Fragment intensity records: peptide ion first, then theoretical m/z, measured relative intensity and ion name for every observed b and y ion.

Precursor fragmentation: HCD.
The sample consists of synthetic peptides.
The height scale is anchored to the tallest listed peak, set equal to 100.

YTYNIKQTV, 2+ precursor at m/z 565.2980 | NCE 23
118.086 14% [y1+]
219.134 29% [y2+]
265.118 77% [b2+]
347.193 6% [y3+]
428.182 3% [b3+]
433.243 18% [y7++]
456.235 4% [b7++]
475.287 41% [y4+]
483.766 7% [y8++]
506.759 24% [b8++]
542.225 13% [b4+]
588.372 19% [y5+]
655.309 23% [b5+]
702.414 39% [y6+]
783.404 6% [b6+]
865.478 100% [y7+]
911.462 25% [b7+]
966.525 25% [y8+]
1012.510 16% [b8+]

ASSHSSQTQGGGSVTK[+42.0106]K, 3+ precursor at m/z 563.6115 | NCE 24
147.113 2% [y1+]
317.218 4% [y2+]
331.198 2% [y6++]
343.149 2% [b7++]
359.708 7% [y7++]
388.219 8% [y8++]
393.672 18% [b8++]
418.266 14% [y3+]
452.248 9% [y9++]
457.702 34% [b9++]
486.212 10% [b10++]
502.772 4% [y10++]
517.334 13% [y4+]
604.366 9% [y5+]
661.388 16% [y6+]
685.290 18% [b7+]
718.409 25% [y7+]
775.431 100% [y8+]
786.338 15% [b8+]
903.489 7% [y9+]
914.396 11% [b9+]

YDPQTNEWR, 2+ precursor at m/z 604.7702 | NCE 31
175.119 8% [y1+]
279.098 9% [b2+]
361.198 18% [y2+]
417.199 2% [y6++]
465.725 100% [y7++]
490.241 5% [y3+]
523.239 2% [y8++]
604.284 28% [y4+]
705.331 61% [y5+]
833.390 25% [y6+]
930.443 53% [y7+]
1045.470 3% [y8+]

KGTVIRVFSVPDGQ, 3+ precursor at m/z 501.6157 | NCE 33
147.076 70% [y1+]
186.124 5% [b2+]
204.098 30% [y2+]
287.171 2% [b3+]
319.125 4% [y3+]
328.216 2% [b6++]
377.750 2% [b7++]
386.240 2% [b4+]
416.178 22% [y4+]
451.285 10% [b8++]
494.801 62% [b9++]
544.335 100% [b10++]
592.861 4% [b11++]
650.375 25% [b12++]
655.425 2% [b6+]
678.885 15% [b13++]
754.493 2% [b7+]
901.562 3% [b8+]
988.594 12% [b9+]
1087.662 15% [b10+]

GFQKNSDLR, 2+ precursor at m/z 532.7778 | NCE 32
175.119 8% [y1+]
205.097 11% [b2+]
288.203 100% [y2+]
333.156 8% [b3+]
366.704 3% [y6++]
403.230 2% [y3+]
430.733 8% [y7++]
461.251 1% [b4+]
490.262 8% [y4+]
504.267 4% [y8++]
575.294 4% [b5+]
604.305 40% [y5+]
662.326 1% [b6+]
732.400 40% [y6+]
777.353 22% [b7+]
860.458 16% [y7+]

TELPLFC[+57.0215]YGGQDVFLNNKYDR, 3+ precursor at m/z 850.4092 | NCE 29
175.119 13% [y1+]
231.098 100% [b2+]
290.146 4% [y2+]
344.182 14% [b3+]
405.199 2% [y6++]
441.234 6% [b4+]
453.209 10% [y3+]
461.741 3% [y7++]
535.275 6% [y8++]
554.318 2% [b5+]
581.304 5% [y4+]
584.809 4% [y9++]
642.323 2% [y10++]
695.347 8% [y5+]
701.387 2% [b6+]
734.863 4% [y12++]
763.373 19% [y13++]
809.390 17% [y6+]
844.905 22% [y14++]
922.474 15% [y7+]
924.920 32% [y15++]
998.455 46% [y16++]
1054.997 12% [y17++]
1069.542 22% [y8+]
1103.523 59% [y18++]
1138.524 2% [b10+]
1160.065 6% [y19++]
1168.611 8% [y9+]
1283.638 7% [y10+]
1411.696 2% [y11+]
1468.718 4% [y12+]
1525.739 10% [y13+]
1688.803 4% [y14+]
1848.833 2% [y15+]

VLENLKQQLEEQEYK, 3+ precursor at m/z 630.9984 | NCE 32
147.113 49% [y1+]
213.160 100% [b2+]
310.176 59% [y2+]
342.202 65% [b3+]
439.219 29% [y3+]
567.277 33% [y4+]
598.338 14% [b10++]
696.320 64% [y5+]
718.375 14% [y11++]
775.396 42% [y12++]
825.362 95% [y6+]
938.447 79% [y7+]
1066.505 52% [y8+]
1194.564 48% [y9+]

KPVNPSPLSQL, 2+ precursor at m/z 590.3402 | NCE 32
132.102 14% [y1+]
226.155 3% [b2+]
260.160 17% [y2+]
312.179 6% [b6++]
325.223 12% [b3+]
347.193 14% [y3+]
360.706 21% [b7++]
417.248 12% [b8++]
439.266 15% [b4+]
460.277 9% [y4+]
460.764 12% [b9++]
557.329 11% [y5+]
623.351 53% [b6+]
720.404 4% [b7+]
833.488 100% [b8+]
920.520 45% [b9+]
1048.579 20% [b10+]

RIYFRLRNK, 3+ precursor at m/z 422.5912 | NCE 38
147.113 39% [y1+]
261.156 10% [y2+]
270.192 85% [b2+]
368.716 64% [b5++]
417.257 44% [y3+]
425.258 20% [b6++]
433.256 100% [b3+]
498.791 14% [y7++]
503.309 10% [b7++]
530.341 22% [y4+]
555.333 20% [y8++]
560.330 19% [b8++]
580.324 47% [b4+]
849.509 12% [b6+]

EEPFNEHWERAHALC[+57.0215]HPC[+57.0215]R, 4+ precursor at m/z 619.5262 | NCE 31
175.119 8% [y1+]
216.605 8% [y3++]
259.092 14% [b2+]
285.134 2% [y4++]
335.150 1% [y2+]
365.150 3% [y5++]
421.692 2% [y6++]
426.542 1% [y10+++]
432.202 40% [y3+]
457.210 6% [y7++]
531.582 6% [y12+++]
569.261 11% [y4+]
577.269 16% [y13+++]
639.309 9% [y10++]
658.297 39% [y15+++]
703.830 7% [y11++]
707.320 34% [y16+++]
729.292 13% [y5+]
739.671 100% [y17+++]
796.870 19% [y12++]
842.376 7% [y6+]
865.399 14% [y13++]
913.413 5% [y7+]
929.920 5% [y14++]
986.942 9% [y15++]
1060.476 2% [y16++]

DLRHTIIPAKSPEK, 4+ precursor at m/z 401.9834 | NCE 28
147.113 37% [y1+]
187.108 25% [y3++]
230.624 29% [y4++]
252.813 3% [y7+++]
261.643 19% [b4++]
276.155 19% [y2+]
294.671 8% [y5++]
312.167 48% [b5++]
361.885 3% [y10+++]
368.709 75% [b6++]
373.208 100% [y3+]
378.716 91% [y7++]
382.565 3% [b10+++]
385.219 17% [b3+]
411.575 16% [b11+++]
425.251 85% [b7++]
435.258 20% [y8++]
443.926 3% [b12+++]
459.605 4% [y12+++]
460.240 79% [y4+]
473.777 15% [b8++]
486.940 4% [b13+++]
509.296 16% [b9++]
522.278 19% [b4+]
542.324 3% [y10++]
573.343 3% [b10++]
588.335 12% [y5+]
616.859 3% [b11++]
623.326 16% [b5+]
659.372 9% [y6+]
736.410 31% [b6+]
756.425 19% [y7+]
849.494 32% [b7+]
869.509 1% [y8+]
1017.584 3% [b9+]

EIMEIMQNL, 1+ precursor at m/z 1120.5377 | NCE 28
132.102 2% [y1+]
243.134 16% [b2+]
246.145 8% [y2+]
374.174 39% [b3+]
503.217 100% [b4+]
505.244 16% [y4+]
616.301 57% [b5+]
618.328 7% [y5+]
747.342 23% [b6+]
875.400 9% [b7+]
989.443 7% [b8+]

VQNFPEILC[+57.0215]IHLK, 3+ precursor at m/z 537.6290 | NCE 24
147.113 5% [y1+]
228.134 41% [b2+]
260.197 5% [y2+]
335.689 5% [y5++]
342.177 7% [b3+]
392.231 13% [y6++]
397.256 6% [y3+]
448.773 7% [y7++]
489.246 15% [b4+]
510.340 8% [y4+]
513.294 2% [y8++]
561.821 100% [y9++]
586.298 2% [b5+]
635.355 25% [y10++]
670.370 38% [y5+]
676.345 1% [b11++]
692.376 58% [y11++]
715.341 18% [b6+]
756.406 17% [y12++]
783.455 35% [y6+]
828.425 10% [b7+]
896.539 11% [y7+]
941.509 1% [b8+]
1025.581 4% [y8+]
1122.634 27% [y9+]

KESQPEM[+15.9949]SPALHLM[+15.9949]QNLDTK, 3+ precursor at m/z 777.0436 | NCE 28
147.113 17% [y1+]
248.160 100% [y2+]
473.235 17% [b4+]
558.279 17% [y9++]
676.319 17% [b12++]
732.861 17% [b13++]
865.408 17% [y7+]
928.948 83% [y16++]
978.492 33% [y8+]
1036.493 17% [y18++]
1041.485 100% [b18++]
1101.488 17% [b10+]
1214.572 17% [b11+]